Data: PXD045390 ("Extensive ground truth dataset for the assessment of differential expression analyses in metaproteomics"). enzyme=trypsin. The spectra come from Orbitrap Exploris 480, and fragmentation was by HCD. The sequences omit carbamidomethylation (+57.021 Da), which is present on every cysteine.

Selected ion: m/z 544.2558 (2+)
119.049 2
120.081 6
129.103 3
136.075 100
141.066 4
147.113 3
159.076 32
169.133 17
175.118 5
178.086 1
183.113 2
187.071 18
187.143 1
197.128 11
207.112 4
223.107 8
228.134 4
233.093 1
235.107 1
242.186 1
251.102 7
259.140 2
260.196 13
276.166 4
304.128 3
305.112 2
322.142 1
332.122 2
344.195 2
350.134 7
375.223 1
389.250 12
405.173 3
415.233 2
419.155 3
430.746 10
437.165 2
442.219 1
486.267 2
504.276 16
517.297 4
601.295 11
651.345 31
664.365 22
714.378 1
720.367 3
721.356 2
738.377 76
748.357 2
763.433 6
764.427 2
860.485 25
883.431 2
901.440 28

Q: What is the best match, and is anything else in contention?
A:
- DAYSFDLTR (0.99)

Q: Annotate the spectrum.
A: 136.075 is imm. Y, 738.377 is y6, 159.076 is a2, 651.345 is y5, 901.440 is y7, 187.071 is b2, 504.276 is y4, 389.250 is y3, 223.107 is internal-YS-CO, 251.102 is internal-YS, 350.134 is b3, 120.081 is imm. F, 175.118 is y1, 207.112 is internal-AY-CO, 276.166 is y2, 720.367 is y6-H2O, 419.155 is b4-H2O, 883.431 is y7-H2O, 437.165 is b4, 486.267 is y4-H2O, 721.356 is y6-NH3, 332.122 is b3-H2O, 259.140 is y2-NH3, 235.107 is internal-AY, 442.219 is y7-H2O 2+, 322.142 is a3, 233.093 is internal-YS-H2O
Likely also present: AGVPVFAADIK (2+), giving 147.113 is y1, 228.134 is b3, 260.196 is y2, 375.223 is y3, 517.297 is y5, 664.365 is y6, 763.433 is y7, 860.485 is y8